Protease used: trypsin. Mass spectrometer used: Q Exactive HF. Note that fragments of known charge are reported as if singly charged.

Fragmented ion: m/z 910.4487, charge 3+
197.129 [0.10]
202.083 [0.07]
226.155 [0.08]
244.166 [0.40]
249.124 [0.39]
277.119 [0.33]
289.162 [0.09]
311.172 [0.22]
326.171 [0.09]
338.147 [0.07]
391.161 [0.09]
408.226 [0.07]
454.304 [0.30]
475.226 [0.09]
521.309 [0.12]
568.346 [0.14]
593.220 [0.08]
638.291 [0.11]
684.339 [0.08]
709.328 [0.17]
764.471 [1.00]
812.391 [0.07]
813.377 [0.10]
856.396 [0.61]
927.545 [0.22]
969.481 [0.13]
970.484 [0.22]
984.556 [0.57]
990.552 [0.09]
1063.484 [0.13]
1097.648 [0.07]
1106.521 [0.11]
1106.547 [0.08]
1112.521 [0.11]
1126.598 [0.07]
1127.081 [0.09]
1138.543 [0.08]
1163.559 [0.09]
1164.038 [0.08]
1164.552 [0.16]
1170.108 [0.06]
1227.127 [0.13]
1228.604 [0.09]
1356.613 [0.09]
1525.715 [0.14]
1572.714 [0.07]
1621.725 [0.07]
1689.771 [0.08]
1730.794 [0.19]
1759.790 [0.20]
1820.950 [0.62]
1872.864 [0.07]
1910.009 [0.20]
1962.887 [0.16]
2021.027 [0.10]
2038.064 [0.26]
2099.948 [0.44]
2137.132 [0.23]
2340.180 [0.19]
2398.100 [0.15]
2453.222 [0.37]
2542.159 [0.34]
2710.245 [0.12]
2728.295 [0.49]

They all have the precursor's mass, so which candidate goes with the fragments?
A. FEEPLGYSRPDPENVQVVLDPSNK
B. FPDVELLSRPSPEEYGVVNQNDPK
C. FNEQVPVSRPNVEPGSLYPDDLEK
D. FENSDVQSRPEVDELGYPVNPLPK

Select D (FENSDVQSRPEVDELGYPVNPLPK). How many b and y ions match? 4 for A, 2 for B, 2 for C and 19 for D.

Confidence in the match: almost certain
What each peak is: 764.471 y_7, 984.556 y_9, 244.166 y_2, 249.124 a_2, 2453.222 y_22, 277.119 b_2, 454.304 y_4, 2038.064 y_18, 2137.132 y_19, 311.172 internal PVN, 927.545 y_8, 1910.009 y_17, 568.346 y_5, 1227.127 y_22++, 1063.484 b_9, 521.309 internal PVNPL, 197.129 internal PV, 2021.027 y_18-NH3, 391.161 b_3, 326.171 internal PEV, 1138.543 b_20++, 593.220 b_5, 226.155 y_2-H2O, 202.083 internal NS, 1126.598 y_20++, 408.226 internal PVNP, 1097.648 y_10, 1170.108 y_21++